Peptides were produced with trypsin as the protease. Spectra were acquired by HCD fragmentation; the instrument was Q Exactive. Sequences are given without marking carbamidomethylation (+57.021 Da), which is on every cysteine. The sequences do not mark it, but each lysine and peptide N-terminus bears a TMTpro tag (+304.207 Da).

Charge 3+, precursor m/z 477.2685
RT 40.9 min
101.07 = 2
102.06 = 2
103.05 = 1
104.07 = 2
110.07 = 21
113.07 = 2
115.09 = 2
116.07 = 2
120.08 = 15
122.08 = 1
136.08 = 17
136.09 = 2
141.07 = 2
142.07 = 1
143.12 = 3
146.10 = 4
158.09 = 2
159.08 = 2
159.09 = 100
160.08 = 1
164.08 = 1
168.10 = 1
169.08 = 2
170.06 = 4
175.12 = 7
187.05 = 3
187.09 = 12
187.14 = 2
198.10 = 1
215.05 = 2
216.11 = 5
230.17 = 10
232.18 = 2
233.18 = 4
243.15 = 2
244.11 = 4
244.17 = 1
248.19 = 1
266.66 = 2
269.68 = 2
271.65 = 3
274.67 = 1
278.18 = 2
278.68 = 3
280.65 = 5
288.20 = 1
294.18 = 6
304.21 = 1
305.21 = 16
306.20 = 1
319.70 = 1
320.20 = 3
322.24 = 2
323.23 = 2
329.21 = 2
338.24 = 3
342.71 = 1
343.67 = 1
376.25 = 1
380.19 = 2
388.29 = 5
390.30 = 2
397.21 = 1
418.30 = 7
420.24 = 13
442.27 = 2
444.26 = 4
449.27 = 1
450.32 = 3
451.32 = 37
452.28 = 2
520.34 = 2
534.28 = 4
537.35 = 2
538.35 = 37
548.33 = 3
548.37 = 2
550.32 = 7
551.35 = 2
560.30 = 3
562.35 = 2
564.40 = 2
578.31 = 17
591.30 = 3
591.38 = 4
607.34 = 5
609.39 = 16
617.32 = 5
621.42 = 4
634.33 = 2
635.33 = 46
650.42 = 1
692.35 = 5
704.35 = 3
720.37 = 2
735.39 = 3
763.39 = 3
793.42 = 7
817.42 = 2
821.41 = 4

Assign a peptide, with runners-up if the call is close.
DGTGWASK [secure, 98%]

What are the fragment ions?
141.07 internal-GT-H2O; 159.08 internal-GT; 159.09 immonium W; 216.11 internal-GW-CO; 244.11 internal-GW; 269.68 y2^2; 305.21 intact tag; 420.24 b1; 449.27 a2; 451.32 y1; 520.34 y2-H2O; 538.35 y2; 550.32 a3; 560.30 b3-H2O; 578.31 b3; 591.38 y3-H2O; 607.34 a4; 609.39 y3; 617.32 b4-H2O; 635.33 b4; 793.42 a5; 821.41 b5